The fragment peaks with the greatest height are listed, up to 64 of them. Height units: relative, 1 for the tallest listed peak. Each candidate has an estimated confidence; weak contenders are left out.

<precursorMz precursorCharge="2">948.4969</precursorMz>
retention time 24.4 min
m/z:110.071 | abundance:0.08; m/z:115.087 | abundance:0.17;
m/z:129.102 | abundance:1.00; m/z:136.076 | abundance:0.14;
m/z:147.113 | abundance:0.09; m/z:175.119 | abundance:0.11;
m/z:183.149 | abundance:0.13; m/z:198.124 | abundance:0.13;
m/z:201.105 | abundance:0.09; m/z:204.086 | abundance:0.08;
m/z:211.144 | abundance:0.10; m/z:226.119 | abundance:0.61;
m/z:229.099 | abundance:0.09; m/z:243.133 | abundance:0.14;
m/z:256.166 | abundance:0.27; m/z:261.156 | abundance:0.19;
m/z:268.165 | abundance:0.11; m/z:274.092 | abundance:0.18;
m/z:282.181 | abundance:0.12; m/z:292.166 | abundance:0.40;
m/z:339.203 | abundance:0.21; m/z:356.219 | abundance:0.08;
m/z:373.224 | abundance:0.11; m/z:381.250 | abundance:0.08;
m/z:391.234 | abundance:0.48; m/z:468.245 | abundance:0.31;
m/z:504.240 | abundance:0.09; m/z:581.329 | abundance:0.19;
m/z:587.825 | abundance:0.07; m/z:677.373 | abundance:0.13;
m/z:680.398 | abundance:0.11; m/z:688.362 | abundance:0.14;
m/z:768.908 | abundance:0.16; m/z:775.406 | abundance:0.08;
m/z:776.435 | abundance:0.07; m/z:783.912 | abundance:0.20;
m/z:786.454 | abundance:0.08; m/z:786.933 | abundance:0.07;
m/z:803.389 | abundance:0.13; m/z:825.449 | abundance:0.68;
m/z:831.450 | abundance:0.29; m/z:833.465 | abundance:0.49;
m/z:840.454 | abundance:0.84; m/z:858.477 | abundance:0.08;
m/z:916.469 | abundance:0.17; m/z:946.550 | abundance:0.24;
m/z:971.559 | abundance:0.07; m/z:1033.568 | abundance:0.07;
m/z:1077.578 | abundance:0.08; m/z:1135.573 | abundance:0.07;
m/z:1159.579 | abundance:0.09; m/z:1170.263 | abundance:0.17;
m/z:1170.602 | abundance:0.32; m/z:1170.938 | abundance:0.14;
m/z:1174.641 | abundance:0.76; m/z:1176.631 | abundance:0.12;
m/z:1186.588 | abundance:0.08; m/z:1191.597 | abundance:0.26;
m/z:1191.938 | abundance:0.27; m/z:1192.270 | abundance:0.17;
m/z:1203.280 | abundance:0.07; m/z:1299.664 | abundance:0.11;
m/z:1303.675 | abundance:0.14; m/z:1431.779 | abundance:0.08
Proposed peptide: HAQQKEPMIGVNQLFR (0.99)
Mods: none | Formula: C83H134N26O23S | Theoretical neutral mass: 1894.9836 Da | Mass error: -2.3 ppm | Share of listed intensity explained: 18% | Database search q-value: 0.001 | Neutral mass: 1894.979 Da | Peptide ends: one end was not made by the enzyme
Assignments:
m/z:110.071 | abundance:0.08 | ion:imm. H; m/z:115.087 | abundance:0.17 | ion:?;
m/z:129.102 | abundance:1.00 | ion:?; m/z:136.076 | abundance:0.14 | ion:?;
m/z:147.113 | abundance:0.09 | ion:?; m/z:175.119 | abundance:0.11 | ion:y1;
m/z:183.149 | abundance:0.13 | ion:?; m/z:198.124 | abundance:0.13 | ion:?;
m/z:201.105 | abundance:0.09 | ion:?; m/z:204.086 | abundance:0.08 | ion:?;
m/z:211.144 | abundance:0.10 | ion:?; m/z:226.119 | abundance:0.61 | ion:?;
m/z:229.099 | abundance:0.09 | ion:?; m/z:243.133 | abundance:0.14 | ion:?;
m/z:256.166 | abundance:0.27 | ion:?; m/z:261.156 | abundance:0.19 | ion:?;
m/z:268.165 | abundance:0.11 | ion:?; m/z:274.092 | abundance:0.18 | ion:?;
m/z:282.181 | abundance:0.12 | ion:?; m/z:292.166 | abundance:0.40 | ion:?;
m/z:339.203 | abundance:0.21 | ion:?; m/z:356.219 | abundance:0.08 | ion:?;
m/z:373.224 | abundance:0.11 | ion:?; m/z:381.250 | abundance:0.08 | ion:?;
m/z:391.234 | abundance:0.48 | ion:?; m/z:468.245 | abundance:0.31 | ion:?;
m/z:504.240 | abundance:0.09 | ion:?; m/z:581.329 | abundance:0.19 | ion:?;
m/z:587.825 | abundance:0.07 | ion:y10^2+; m/z:677.373 | abundance:0.13 | ion:y5;
m/z:680.398 | abundance:0.11 | ion:?; m/z:688.362 | abundance:0.14 | ion:?;
m/z:768.908 | abundance:0.16 | ion:?; m/z:775.406 | abundance:0.08 | ion:?;
m/z:776.435 | abundance:0.07 | ion:y6; m/z:783.912 | abundance:0.20 | ion:?;
m/z:786.454 | abundance:0.08 | ion:?; m/z:786.933 | abundance:0.07 | ion:?;
m/z:803.389 | abundance:0.13 | ion:?; m/z:825.449 | abundance:0.68 | ion:?;
m/z:831.450 | abundance:0.29 | ion:?; m/z:833.465 | abundance:0.49 | ion:y7;
m/z:840.454 | abundance:0.84 | ion:?; m/z:858.477 | abundance:0.08 | ion:?;
m/z:916.469 | abundance:0.17 | ion:?; m/z:946.550 | abundance:0.24 | ion:y8;
m/z:971.559 | abundance:0.07 | ion:?; m/z:1033.568 | abundance:0.07 | ion:?;
m/z:1077.578 | abundance:0.08 | ion:y9; m/z:1135.573 | abundance:0.07 | ion:?;
m/z:1159.579 | abundance:0.09 | ion:?; m/z:1170.263 | abundance:0.17 | ion:?;
m/z:1170.602 | abundance:0.32 | ion:?; m/z:1170.938 | abundance:0.14 | ion:?;
m/z:1174.641 | abundance:0.76 | ion:y10; m/z:1176.631 | abundance:0.12 | ion:?;
m/z:1186.588 | abundance:0.08 | ion:?; m/z:1191.597 | abundance:0.26 | ion:?;
m/z:1191.938 | abundance:0.27 | ion:?; m/z:1192.270 | abundance:0.17 | ion:?;
m/z:1203.280 | abundance:0.07 | ion:?; m/z:1299.664 | abundance:0.11 | ion:?;
m/z:1303.675 | abundance:0.14 | ion:y11; m/z:1431.779 | abundance:0.08 | ion:y12

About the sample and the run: Enzyme: trypsin. Data were collected on Orbitrap Exploris 480.